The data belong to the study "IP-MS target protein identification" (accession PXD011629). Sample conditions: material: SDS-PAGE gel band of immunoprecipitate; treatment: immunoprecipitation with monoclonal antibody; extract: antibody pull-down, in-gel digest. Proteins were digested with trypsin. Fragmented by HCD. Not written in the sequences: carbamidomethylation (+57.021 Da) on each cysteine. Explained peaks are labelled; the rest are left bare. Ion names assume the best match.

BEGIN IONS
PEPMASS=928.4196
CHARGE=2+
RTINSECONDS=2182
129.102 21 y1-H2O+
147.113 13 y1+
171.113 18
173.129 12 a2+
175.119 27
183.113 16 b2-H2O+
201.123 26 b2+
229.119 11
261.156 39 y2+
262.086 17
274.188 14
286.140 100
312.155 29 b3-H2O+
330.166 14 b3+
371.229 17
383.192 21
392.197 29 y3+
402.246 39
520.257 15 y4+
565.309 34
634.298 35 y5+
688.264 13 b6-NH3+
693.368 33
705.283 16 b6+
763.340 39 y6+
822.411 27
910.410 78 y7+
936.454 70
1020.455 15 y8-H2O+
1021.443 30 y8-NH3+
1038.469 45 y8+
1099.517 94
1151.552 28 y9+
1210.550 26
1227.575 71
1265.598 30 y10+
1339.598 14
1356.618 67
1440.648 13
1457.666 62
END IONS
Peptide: ISENM[+15.9949]NLQFENQMNK (99%)
PTMs: oxidation on M5
Chemical formula: C76H122N22O28S2
Precursor error: +0.3 ppm
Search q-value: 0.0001
Taxon: Homo sapiens
Neutral mass: 1854.825 Da
Order taken from the database: I1-S2, N4-M5
Further peaks fit a co-eluting peptide: VADLTEQYNEQYGAVR (2+), giving 171.113 [b2+]; 175.119 [y1+]; 274.188 [y2+]; 286.140 [b3+]; 402.246 [y4+]; 565.309 [y5+]; 693.368 [y6+]; 822.411 [y7+]; 936.454 [y8+]; 1099.517 [y9+]; 1227.575 [y10+]; 1356.618 [y11+]; 1457.666 [y12+]